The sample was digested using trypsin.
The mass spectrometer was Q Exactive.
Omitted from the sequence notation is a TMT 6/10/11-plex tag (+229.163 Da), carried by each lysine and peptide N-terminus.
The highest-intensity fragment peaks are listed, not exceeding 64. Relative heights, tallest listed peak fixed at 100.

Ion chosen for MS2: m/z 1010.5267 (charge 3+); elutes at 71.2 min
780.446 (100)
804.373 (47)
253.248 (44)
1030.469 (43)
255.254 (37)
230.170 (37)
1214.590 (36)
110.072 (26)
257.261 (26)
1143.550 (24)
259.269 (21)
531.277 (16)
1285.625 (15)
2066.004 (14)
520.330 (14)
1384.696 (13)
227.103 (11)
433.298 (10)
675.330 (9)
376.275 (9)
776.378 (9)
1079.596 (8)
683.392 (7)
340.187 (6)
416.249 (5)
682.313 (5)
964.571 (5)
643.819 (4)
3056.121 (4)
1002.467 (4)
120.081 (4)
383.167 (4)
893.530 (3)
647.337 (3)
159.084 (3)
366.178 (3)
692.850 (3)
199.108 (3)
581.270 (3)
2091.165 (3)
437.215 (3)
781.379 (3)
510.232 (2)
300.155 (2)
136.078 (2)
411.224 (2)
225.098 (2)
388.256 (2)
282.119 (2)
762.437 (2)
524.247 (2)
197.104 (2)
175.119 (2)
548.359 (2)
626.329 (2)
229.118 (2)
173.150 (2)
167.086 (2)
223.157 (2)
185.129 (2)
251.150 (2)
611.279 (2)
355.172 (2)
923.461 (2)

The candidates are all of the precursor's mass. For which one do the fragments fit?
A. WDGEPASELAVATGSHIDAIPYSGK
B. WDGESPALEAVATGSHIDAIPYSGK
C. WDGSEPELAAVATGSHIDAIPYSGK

Choice C, WDGSEPELAAVATGSHIDAIPYSGK.

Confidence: 99%
Fragment matches: H immonium = 110.072; Y immonium = 136.078; LA internal = 185.129; SH-CO internal = 197.104; EP-CO internal = 199.108; HI-CO internal = 223.157; SH internal = 225.098; EP internal = 227.103; ID internal = 229.118; cleaved tag = 230.170; HI internal = 251.150; GSH internal = 282.119; IDA internal = 300.155; PEL internal = 340.187; HID internal = 366.178; y1 = 376.275; TGSH internal = 383.167; a1 = 388.256; PELA internal = 411.224; b1 = 416.249; y2 = 433.298; HIDA internal = 437.215; y3 = 520.330; b2 = 531.277; a4 = 647.337; b4 = 675.330; y4 = 683.392; y5-H2O = 762.437; a5 = 776.378; y5 = 780.446; b5 = 804.373; y6 = 893.530; y7 = 964.571; a7 = 1002.467; b7 = 1030.469; y8 = 1079.596; b8 = 1143.550; b9 = 1214.590; b10 = 1285.625; b11 = 1384.696; b18 = 2066.004